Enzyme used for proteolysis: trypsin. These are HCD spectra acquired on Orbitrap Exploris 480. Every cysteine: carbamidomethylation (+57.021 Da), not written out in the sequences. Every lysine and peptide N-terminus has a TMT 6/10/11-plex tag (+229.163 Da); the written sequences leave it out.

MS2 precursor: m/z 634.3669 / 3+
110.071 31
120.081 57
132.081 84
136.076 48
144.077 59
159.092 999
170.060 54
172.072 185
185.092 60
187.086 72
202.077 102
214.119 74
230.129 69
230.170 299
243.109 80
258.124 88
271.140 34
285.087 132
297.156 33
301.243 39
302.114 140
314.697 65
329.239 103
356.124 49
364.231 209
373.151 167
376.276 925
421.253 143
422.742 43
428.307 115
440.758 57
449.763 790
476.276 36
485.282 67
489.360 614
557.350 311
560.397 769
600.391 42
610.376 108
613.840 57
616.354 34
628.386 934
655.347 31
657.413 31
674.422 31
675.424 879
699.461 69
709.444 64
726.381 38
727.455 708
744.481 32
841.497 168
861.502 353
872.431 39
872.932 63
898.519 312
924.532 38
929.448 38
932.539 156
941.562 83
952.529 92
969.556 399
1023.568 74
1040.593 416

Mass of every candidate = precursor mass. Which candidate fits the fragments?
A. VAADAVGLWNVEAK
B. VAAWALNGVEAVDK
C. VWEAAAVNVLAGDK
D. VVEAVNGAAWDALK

VVEAVNGAAWDALK (D).

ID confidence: 99%
Peak assignments:
- 376.276: y1 +K
- 489.360: y2 +L
- 560.397: y3 +A
- 675.424: y4 +D
- 861.502: y5 +W
- 932.539: y6 +A
- 329.239: b1 +V
- 428.307: b2 +V
- 557.350: b3 +E
- 628.386: b4 +A
- 727.455: b5 +V
- 841.497: b6 +N
- 898.519: b7 +G
- 969.556: b8 +A
- 1040.593: b9 +A
- 657.413: y4-H2O
- 422.742: y5-NH3++
- 610.376: b4-H2O
- 709.444: b5-H2O
- 952.529: b8-NH3
- 1023.568: b9-NH3
- 301.243: a1
- 600.391: a4
- 699.461: a5
- 941.562: a8
- 144.077: internal NG-CO
- 172.072: internal NG
- 214.119: internal VN
- 230.129: internal AW-CO
- 243.109: internal NGA
- 258.124: internal AW
- 271.140: internal VNG
- 302.114: internal WD
- 373.151: internal AWD
- 159.092: imm. W
- 230.170: cleaved tag